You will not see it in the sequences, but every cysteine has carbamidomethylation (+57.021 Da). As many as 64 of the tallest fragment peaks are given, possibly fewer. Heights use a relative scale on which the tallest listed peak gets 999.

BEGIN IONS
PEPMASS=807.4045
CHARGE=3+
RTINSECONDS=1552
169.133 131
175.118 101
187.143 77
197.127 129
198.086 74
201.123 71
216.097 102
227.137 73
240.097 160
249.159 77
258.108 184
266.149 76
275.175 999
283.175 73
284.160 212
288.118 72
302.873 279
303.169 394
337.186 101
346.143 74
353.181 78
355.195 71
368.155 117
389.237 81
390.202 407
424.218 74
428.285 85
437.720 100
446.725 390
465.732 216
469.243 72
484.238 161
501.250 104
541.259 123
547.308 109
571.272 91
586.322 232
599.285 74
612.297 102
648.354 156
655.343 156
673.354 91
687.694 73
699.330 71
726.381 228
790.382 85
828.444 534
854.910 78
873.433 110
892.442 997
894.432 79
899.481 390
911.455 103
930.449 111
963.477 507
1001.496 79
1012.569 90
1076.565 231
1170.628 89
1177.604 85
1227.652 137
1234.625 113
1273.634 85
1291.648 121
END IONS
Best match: (+26.02)-YLSPVSAEGAQGGTIAPM(+15.99)TGTIEK
Reliability: 90%
Mass error: -1.0 ppm | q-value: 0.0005 | Protein: Methylcrotonoyl-CoA carboxylase subunit alpha, mitochondrial (Mccc1, Q99MR8) | Protein positions: 632-655 | Organism: Mus musculus | Measured neutral mass: 2419.192 Da
Fragment annotation: 169.133 (int(PV-CO)), 197.127 (int(PV)), 198.086 (int(GGT-H2O)), 201.123 (int(LS)), 216.097 (int(GGT)), 240.097 (int(AEG-H2O)), 258.108 (int(AEG)), 266.149 (int(SPV-H2O)), 275.175 (a2), 284.160 (int(SPV)), 288.118 (int(SAE)), 303.169 (b2), 346.143 (int(PM(+15.99)T)), 355.195 (int(PVSA)), 389.237 (y3), 390.202 (b3), 437.720 (y8-H2O 2+), 446.725 (y8 2+), 469.243 (b4-H2O), 484.238 (int(PVSAE)), 541.259 (int(PVSAEG)), 547.308 (y5), 586.322 (b5), 648.354 (y6), 655.343 (b6-H2O), 673.354 (b6), 726.381 (b7-H2O), 828.444 (y8-CH4SO), 873.433 (b8), 892.442 (y8), 899.481 (y9-CH4SO), 930.449 (b9), 963.477 (y9), 1001.496 (b10), 1012.569 (y10-CH4SO), 1076.565 (y10), 1170.628 (y12-CH4SO), 1177.604 (y11), 1227.652 (y13-CH4SO), 1234.625 (y12), 1273.634 (y13-H2O), 1291.648 (y13)

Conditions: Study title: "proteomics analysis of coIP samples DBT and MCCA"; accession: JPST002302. Organism: Mus musculus. Sample details: treatment: anti-MCCA antibody pull-down. Enzymatic digestion was performed using trypsin. Setup: Q Exactive, HCD.